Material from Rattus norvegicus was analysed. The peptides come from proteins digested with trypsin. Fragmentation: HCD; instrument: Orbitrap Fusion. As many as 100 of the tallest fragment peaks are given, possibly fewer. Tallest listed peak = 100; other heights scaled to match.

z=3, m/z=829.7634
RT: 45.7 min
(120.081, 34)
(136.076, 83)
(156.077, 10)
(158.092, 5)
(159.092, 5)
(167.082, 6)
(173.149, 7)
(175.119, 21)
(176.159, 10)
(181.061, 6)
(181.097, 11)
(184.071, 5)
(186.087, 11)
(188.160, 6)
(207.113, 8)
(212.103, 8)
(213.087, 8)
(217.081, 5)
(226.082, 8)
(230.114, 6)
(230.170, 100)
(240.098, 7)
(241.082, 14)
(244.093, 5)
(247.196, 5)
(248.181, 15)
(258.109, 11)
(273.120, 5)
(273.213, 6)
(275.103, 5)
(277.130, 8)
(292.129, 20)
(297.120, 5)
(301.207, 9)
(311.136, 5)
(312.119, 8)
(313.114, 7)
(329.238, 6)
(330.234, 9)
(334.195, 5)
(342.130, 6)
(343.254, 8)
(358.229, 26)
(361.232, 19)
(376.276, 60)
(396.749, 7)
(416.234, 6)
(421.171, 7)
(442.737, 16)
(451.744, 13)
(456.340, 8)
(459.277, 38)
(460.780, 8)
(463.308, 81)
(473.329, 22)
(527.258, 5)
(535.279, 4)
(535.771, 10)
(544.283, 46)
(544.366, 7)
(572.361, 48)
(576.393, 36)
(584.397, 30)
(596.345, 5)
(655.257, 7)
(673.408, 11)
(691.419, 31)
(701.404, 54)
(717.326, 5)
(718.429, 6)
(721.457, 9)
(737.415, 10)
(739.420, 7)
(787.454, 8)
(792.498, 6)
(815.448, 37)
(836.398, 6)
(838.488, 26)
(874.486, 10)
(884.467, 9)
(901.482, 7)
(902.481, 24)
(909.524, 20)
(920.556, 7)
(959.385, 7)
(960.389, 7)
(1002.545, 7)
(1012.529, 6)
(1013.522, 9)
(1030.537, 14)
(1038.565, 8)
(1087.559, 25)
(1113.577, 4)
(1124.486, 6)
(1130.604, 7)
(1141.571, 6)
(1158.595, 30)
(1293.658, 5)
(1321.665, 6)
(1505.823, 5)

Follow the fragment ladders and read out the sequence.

The precursor has m/z 829.7634 and charge 3+, which gives a neutral mass of 2486.268 Da.

y series | from C-terminus | start H2O + H+ (19.018):
y1 376.276: +357.258 = K(+229.16)
y2 463.308: +87.032 = S
y3 576.393: +113.085 = L/I
y4 691.419: +115.026 = D
y5 838.488: +147.069 = F
y6 909.524: +71.036 = A
y7 1038.565: +129.041 = E
Going from the last y ion to the whole peptide (MH+): 1448.71 = a gap (residues unknown)

b ions read from the N-terminal end; the starting point is a proton (1.007):
b1 358.229: +357.222 = Q with the terminal +229.16
b2 459.277: +101.048 = T
b3 572.361: +113.084 = L/I
b4 701.404: +129.043 = E
b5 815.448: +114.044 = N
b6 902.481: +87.033 = S
b7 1030.537: +128.056 = Q
b8 1087.559: +57.022 = G
b9 1158.595: +71.036 = A
b10 1321.665: +163.070 = Y

Across the two ladders, b 1321.665 to the complement of y 1038.565: 128.05 = Q

Answer: the peptide is (tmt)-QTIENSQGAYQEAFDISK(tmt), with calculated mass 2486.269 Da. The masses do not tell L from I, so that choice is not read from the ladders.

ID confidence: 99%
Fragment assignments: 376.276: y1; 463.308: y2; 576.393: y3; 691.419: y4; 838.488: y5; 909.524: y6; 1038.565: y7; 358.229: b1; 459.277: b2; 572.361: b3; 701.404: b4; 815.448: b5; 902.481: b6; 1030.537: b7; 1087.559: b8; 1158.595: b9; 1321.665: b10; 673.408: y4-H2O; 884.467: b6-H2O; 1012.529: b7-H2O; 1141.571: b9-NH3; 330.234: a1; 544.366: a3; 787.454: a5; 874.486: a6; 1002.545: a7; 1130.604: a9; 1293.658: a10; 158.092: int QG-CO; 186.087: int QG; 226.082: int EN-H2O; 230.114: int QE-CO; 240.098: int QE-H2O; 244.093: int EN; 258.109: int QE; 273.120: int SQG; 292.129: int YQ; 421.171: int YQE; 120.081: imm(F); 136.076: imm(Y); 230.170: whole tag